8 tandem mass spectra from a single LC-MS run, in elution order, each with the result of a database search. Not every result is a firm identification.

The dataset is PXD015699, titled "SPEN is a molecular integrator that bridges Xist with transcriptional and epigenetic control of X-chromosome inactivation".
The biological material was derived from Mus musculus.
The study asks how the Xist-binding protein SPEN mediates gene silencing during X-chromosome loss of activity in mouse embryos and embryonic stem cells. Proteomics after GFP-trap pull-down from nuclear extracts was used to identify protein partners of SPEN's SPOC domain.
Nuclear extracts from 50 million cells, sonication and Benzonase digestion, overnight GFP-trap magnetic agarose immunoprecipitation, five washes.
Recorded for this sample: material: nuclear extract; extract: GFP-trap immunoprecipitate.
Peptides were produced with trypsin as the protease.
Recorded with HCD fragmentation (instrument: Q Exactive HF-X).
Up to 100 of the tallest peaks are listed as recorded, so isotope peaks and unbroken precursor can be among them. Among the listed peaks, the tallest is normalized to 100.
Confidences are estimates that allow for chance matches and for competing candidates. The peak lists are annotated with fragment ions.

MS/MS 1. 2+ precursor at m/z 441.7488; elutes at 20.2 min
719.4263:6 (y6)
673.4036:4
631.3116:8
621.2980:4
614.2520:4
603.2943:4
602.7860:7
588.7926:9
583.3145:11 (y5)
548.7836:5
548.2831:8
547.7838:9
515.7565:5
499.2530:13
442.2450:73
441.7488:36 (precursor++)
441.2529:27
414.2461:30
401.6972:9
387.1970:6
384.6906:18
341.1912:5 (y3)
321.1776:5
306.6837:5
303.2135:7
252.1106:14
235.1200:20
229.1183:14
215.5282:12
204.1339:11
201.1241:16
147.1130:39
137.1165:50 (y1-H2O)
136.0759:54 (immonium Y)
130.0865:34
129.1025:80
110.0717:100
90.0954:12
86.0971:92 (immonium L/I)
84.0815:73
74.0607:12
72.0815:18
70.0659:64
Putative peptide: YK[Label:13C(6)15N(2)]ELGEK[Label:13C(6)15N(2)] [about even, 45%]

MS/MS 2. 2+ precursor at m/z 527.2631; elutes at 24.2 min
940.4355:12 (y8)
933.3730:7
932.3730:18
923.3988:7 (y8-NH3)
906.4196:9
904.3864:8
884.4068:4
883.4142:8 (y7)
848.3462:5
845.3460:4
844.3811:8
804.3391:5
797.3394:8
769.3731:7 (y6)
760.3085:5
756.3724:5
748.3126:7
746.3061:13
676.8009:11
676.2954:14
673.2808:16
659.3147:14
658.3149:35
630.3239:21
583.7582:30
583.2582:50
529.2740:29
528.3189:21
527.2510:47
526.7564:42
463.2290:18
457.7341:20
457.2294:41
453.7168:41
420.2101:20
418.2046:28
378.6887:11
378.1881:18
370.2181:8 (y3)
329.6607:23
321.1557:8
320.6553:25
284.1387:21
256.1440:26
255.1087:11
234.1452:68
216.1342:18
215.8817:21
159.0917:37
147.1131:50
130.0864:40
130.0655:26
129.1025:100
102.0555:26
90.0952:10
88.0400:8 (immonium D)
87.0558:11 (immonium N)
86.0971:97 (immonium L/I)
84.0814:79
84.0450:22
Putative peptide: LGNDFHTNK[Label:13C(6)15N(2)] [about even, 55%] / KGLDQDYSK [less likely, 10%]
Another sequence also explains some of the peaks.

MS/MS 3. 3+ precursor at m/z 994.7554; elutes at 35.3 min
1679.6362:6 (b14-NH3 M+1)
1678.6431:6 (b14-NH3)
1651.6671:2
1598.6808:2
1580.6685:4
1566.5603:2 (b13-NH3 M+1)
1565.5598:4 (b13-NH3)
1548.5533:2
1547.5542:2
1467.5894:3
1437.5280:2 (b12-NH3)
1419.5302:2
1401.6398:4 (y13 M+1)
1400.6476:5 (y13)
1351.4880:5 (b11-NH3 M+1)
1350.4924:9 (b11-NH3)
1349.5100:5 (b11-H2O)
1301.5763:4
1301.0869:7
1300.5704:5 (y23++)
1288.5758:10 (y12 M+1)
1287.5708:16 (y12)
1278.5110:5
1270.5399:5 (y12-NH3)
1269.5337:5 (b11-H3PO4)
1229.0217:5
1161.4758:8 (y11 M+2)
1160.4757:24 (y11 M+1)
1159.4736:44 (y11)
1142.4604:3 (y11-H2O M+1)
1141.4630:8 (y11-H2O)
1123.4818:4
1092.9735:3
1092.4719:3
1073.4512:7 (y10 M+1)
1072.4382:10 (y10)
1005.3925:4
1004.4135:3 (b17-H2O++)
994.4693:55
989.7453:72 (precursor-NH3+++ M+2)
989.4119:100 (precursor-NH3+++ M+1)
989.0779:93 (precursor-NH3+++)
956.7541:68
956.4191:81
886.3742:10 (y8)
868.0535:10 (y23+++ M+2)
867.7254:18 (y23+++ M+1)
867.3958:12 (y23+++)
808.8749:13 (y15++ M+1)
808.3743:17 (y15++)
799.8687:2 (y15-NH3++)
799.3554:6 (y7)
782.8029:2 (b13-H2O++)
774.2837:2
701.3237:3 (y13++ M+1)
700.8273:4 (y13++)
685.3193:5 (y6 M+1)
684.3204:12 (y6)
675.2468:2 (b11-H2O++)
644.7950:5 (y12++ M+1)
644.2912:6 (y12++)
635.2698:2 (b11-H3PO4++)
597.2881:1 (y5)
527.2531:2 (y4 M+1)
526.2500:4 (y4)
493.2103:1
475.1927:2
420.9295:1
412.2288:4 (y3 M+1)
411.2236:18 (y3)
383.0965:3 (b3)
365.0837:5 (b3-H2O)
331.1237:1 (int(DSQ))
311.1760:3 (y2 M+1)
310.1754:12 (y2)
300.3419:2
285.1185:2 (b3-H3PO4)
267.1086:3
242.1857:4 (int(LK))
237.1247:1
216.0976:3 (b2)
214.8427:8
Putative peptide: QSS[Phospho]PQERETEDSQLKSDASDSADTYK [almost certain, 98%]
Molecular formula: C116H185N34O56P
Error: +1.1 ppm
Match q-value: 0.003
Protein match: Chromatin remodeling regulator CECR2 (Cecr2, E9Q2Z1)
Organism: Mus musculus
Residues the ladder does not order: Q1-S2, P4-D11, S12-Q13, D17-A18, Y25-K26

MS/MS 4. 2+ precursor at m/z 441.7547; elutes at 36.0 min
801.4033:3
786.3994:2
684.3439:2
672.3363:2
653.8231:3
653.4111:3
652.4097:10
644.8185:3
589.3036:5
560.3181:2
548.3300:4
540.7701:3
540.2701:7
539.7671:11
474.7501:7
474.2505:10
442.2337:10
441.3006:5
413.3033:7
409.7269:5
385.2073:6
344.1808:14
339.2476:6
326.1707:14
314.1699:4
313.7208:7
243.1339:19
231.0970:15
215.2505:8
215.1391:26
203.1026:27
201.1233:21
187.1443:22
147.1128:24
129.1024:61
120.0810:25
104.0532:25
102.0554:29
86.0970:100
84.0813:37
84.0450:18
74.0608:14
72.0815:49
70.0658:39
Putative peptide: no confident match

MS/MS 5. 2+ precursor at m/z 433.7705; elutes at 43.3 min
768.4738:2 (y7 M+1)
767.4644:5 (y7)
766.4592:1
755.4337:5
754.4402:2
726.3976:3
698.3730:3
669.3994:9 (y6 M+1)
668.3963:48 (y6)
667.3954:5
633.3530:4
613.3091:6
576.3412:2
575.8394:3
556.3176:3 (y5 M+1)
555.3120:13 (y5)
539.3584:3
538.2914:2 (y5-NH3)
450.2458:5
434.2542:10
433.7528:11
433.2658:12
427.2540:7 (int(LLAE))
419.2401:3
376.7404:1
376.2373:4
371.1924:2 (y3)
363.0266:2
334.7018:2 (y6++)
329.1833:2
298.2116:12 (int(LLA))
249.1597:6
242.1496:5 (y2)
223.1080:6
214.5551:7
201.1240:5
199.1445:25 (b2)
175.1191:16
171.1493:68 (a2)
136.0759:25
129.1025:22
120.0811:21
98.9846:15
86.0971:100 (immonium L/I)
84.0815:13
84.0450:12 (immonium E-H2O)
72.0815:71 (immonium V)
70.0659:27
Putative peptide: VVLLAEGR[Label:13C(6)15N(4)] [about even, 50%] / VVILAEGR[Label:13C(6)15N(4)] [about even, 50%]
I/L variants: identical fragment masses.

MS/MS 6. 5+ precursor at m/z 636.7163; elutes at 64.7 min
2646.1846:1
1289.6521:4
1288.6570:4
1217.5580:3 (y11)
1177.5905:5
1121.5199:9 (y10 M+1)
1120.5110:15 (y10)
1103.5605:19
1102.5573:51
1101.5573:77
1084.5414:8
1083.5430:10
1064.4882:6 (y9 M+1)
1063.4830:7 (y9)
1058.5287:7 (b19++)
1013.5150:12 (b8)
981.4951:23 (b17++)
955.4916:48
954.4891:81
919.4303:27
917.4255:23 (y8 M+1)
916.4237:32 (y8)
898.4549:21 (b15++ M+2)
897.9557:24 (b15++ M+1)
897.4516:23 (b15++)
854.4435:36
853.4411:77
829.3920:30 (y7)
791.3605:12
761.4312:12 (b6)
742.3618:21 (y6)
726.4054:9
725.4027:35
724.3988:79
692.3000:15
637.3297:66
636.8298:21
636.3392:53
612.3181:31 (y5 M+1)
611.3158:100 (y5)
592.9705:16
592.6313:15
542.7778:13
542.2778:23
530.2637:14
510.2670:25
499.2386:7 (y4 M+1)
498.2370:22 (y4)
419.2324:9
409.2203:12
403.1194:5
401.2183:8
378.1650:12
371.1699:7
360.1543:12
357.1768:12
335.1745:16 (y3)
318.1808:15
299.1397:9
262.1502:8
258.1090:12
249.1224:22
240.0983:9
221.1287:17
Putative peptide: LRTIYNHDFKPSYGTPAPGFSSMLYGMK as its M+1 isotope [highly likely, 90%]
Molecular formula: C146H216N36O40S2
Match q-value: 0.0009
Protein match: Putative helicase MOV-10 (Mov10, P23249)
Organism: Mus musculus
Residues the ladder does not order: L1-N6, H7-D8, F9-T15, P16-A17, G26-K28

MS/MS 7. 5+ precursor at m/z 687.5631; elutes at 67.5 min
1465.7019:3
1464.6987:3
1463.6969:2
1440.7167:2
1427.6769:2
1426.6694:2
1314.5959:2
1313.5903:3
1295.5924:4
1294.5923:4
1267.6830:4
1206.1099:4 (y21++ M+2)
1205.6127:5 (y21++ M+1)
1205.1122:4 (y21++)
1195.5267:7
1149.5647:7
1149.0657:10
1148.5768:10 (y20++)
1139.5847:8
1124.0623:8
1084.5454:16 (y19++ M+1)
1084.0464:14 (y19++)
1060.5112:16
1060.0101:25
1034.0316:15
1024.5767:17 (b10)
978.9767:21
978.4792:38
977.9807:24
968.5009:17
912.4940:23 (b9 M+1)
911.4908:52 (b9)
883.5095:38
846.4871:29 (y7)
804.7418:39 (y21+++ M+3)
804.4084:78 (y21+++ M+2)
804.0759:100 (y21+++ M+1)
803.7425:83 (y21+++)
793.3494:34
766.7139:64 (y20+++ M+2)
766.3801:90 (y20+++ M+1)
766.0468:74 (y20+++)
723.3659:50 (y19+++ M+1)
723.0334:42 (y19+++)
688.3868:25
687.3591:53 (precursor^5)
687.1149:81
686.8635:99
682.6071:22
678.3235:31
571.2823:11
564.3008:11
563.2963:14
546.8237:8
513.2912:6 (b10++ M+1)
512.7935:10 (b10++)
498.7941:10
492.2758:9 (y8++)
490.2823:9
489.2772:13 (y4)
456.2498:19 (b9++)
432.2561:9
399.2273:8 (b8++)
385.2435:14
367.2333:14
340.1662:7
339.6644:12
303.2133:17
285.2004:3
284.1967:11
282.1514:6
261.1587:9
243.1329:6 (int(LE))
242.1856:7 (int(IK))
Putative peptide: LIKGEAGQNLLETMAHDRLSQSGHMLLNLSR as its M+1 isotope [highly likely, 90%]
Molecular formula: C145H246N46O46S2
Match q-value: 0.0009
Protein match: E3 SUMO-protein ligase RanBP2 (Ranbp2, Q9ERU9)
Organism: Mus musculus
Residues the ladder does not order: L1-Q8, T13-G23, M25-L27, N28-R31

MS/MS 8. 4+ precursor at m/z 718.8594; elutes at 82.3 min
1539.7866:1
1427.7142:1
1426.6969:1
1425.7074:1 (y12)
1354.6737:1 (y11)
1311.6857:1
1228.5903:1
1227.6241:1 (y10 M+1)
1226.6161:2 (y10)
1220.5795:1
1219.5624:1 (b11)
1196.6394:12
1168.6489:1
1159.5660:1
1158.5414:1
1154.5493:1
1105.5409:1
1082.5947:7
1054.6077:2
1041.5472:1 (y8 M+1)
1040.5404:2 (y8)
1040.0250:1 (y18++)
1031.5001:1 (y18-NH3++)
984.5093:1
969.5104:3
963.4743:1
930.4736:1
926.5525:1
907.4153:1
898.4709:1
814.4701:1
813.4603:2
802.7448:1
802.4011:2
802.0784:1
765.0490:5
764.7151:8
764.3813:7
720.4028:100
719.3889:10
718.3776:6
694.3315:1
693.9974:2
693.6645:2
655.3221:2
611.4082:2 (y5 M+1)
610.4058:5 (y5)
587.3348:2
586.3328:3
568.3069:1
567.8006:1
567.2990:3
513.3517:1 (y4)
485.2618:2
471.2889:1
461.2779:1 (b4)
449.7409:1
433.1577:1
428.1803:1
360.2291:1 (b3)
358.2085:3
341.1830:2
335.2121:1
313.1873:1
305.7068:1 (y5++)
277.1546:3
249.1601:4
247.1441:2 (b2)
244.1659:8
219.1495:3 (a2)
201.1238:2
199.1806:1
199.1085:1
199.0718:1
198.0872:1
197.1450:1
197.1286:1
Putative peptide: VFLTDTDPSENLIAQGEDEWPPLRK as its M+2 isotope [more likely than not, 80%] / VFLTDTDPSEN[Deamidated]LIAQGEDEWPPLRK as its M+1 isotope [less likely, 10%]
Either deamidation, or the instrument picked a heavier isotope.
Protein match: LLGL scribble cell polarity complex component 2 (Llgl2, Q3TJ91)
Organism: Mus musculus